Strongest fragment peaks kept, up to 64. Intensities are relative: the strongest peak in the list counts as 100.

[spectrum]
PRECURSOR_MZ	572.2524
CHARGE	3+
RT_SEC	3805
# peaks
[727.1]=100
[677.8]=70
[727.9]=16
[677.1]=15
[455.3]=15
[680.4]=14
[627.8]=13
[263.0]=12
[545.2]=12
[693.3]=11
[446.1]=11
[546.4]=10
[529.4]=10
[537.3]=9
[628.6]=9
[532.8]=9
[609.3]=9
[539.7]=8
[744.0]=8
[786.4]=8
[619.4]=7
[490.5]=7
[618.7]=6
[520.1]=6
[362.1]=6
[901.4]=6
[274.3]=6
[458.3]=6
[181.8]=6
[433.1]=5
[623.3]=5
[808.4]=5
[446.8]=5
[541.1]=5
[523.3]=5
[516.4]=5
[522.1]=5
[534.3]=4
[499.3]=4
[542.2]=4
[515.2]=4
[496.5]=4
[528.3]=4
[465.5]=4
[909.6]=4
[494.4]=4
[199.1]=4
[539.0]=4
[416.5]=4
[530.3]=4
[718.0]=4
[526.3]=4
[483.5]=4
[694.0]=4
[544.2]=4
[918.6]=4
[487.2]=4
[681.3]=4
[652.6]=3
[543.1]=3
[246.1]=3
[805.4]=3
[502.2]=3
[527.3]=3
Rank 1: DM(+15.99)VVESHDYGYEVR
Estimated confidence: near certain, 99%
Mods: oxidation on M2
Chemical formula: C73H107N19O27S
Calculated mass: 1713.7305 Da
Error: +2.9 ppm
Share of listed intensity explained: 40%
Precursor neutral mass: 1713.735 Da
Order not shown by the fragments: D1-M2, E5-H7, G10-E12, V13-R14
Peaks accounted for: 727.1 is y(12)^2; 677.8 is y(11)^2; 627.8 is y(10)^2; 263.0 is b(2); 786.4 is y(6); 362.1 is b(3); 901.4 is y(7); 274.3 is y(2); 623.3 is y(5)

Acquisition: Species in the dataset: Triticum aestivum and [Pennisetum] glaucum subsp. monodii. SDS/phenol protein extraction, SDS-PAGE pre-fractionation, in-gel trypsin digestion; 1 µg peptides on EASY-Spray C18 50 cm column, 90 min gradient, nESI-MS/MS on LTQ Orbitrap Elite, top-20 CID data-dependent acquisition; NSAF label-free quantification. The sample: extract: total protein, SDS-PAGE pre-fractionated, in-gel tryptic digest. Cleavage enzyme: trypsin. The fragmentation method was CID, and the measurements were made on LTQ Orbitrap Elite. Fragment masses are of low resolution, good to about 0.5 m/z.